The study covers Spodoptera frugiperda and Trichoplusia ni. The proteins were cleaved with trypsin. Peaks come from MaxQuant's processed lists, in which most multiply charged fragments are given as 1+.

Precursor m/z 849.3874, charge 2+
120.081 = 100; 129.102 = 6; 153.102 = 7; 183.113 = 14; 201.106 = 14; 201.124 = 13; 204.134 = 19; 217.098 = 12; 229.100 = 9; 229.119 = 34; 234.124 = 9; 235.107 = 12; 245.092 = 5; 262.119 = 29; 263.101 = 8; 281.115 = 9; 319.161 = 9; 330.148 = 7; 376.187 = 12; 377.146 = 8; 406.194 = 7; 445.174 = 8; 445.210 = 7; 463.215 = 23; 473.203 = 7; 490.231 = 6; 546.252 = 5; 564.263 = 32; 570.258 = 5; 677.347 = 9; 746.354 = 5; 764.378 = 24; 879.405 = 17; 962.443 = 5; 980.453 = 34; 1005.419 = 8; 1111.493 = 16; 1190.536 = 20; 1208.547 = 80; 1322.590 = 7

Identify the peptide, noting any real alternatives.
LDFNPMTDSLTGSDGK, 0.99

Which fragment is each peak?
Imm-F = 120.081; y1-18 = 129.102; internal-PM-28 = 201.106; a2 = 201.124; y2 = 204.134; internal-PM = 229.100; b2 = 229.119; internal-FN-28 = 234.124; internal-DF-28 = 235.107; internal-FN = 262.119; internal-DF = 263.101; y3 = 319.161; internal-PMT = 330.148; b3 = 376.187; internal-DFN = 377.146; y4 = 406.194; internal-PMTD = 445.174; y5 = 463.215; b4-17 = 473.203; b4 = 490.231; y6-18 = 546.252; y6 = 564.263; b5-17 = 570.258; y7 = 677.347; y8 = 764.378; y9 = 879.405; y10-18 = 962.443; y10 = 980.453; y11 = 1111.493; y12-18 = 1190.536; y12 = 1208.547; y13 = 1322.590

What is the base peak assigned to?
The peak at m/z 120.081 comes from Imm-F, that is, the immonium ion of phenylalanine.

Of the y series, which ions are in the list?
y2, y3, y4, y5, y6, y7, y8, y9, y10, y11, y12 and y13.